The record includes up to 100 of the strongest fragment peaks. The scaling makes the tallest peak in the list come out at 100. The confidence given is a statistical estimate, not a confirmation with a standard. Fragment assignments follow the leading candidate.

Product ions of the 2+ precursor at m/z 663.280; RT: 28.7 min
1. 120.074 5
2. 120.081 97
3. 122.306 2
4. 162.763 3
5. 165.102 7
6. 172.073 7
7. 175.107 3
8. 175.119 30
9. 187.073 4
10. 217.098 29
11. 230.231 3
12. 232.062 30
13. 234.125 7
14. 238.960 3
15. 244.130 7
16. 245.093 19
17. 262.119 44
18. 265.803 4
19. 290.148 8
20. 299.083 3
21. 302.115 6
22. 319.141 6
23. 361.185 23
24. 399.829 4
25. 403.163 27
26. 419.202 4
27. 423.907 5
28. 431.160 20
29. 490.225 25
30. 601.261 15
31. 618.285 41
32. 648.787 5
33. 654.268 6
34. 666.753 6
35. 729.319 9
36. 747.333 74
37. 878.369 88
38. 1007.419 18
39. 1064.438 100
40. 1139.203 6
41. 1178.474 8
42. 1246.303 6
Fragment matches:
ion	m/z
y1+	175.119
y2+	290.148
y3+	361.185
y4+	490.225
y5+	618.285
y6+	747.333
y7+	878.369
y8+	1007.419
y9+	1064.438
y10+	1178.474
b2+	262.119
b3+	319.141
y5-NH3+	601.261
y6-H2O+	729.319
b2-NH3+	245.093
b3-NH3+	302.115
b4-NH3+	431.160
a2+	234.125
prec-H2O++	654.268
int. NG	172.073
int. GE	187.073
F immonium	120.081
Assignment: FNGEMEQEADR - 99%
Modifications: none
Calculated monoisotopic mass: 1324.5354 Da
Intensity explained: 80%
Source protein: Beta-adducin (ADD2, P35612)
Stretches of unproven order: none

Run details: Biological source: Homo sapiens. These are HCD spectra.